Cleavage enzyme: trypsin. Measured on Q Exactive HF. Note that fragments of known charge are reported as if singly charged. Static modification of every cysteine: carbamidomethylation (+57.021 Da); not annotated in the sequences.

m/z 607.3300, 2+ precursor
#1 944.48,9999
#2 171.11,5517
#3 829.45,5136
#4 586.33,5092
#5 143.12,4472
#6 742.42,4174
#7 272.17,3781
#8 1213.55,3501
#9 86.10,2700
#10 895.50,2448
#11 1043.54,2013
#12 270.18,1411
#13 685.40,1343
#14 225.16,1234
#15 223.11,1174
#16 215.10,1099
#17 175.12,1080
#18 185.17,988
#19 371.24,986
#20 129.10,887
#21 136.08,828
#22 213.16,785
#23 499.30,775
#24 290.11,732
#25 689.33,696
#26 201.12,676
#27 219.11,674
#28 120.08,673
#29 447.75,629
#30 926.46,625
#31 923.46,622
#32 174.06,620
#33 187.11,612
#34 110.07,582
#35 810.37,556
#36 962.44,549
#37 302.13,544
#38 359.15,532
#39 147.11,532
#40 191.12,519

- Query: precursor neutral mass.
  1212.645 Da, obtained as 2 × (m/z − 1.00728).

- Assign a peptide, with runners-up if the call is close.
  * GLVDSGVSQVPR	0.99

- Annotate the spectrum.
  imm. L/I 86.10 | a_2 143.12 | b_2 171.11 | y_1 175.12 | internal-LV-CO 185.17 | internal-VS 187.11 | internal-LV 213.16 | internal-VD 215.10 | b_3 270.18 | y_2 272.17 | internal-VDS 302.13 | internal-VDSG 359.15 | y_3 371.24 | y_4 499.30 | y_5 586.33 | y_6 685.40 | y_7 742.42 | y_8 829.45 | y_9-H2O 926.46 | y_9 944.48 | y_10 1043.54

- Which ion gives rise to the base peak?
  What appears at m/z 944.48 is y_9, namely the last 9 residues (DSGVSQVPR), charge 1+.

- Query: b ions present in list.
  b2 and b3.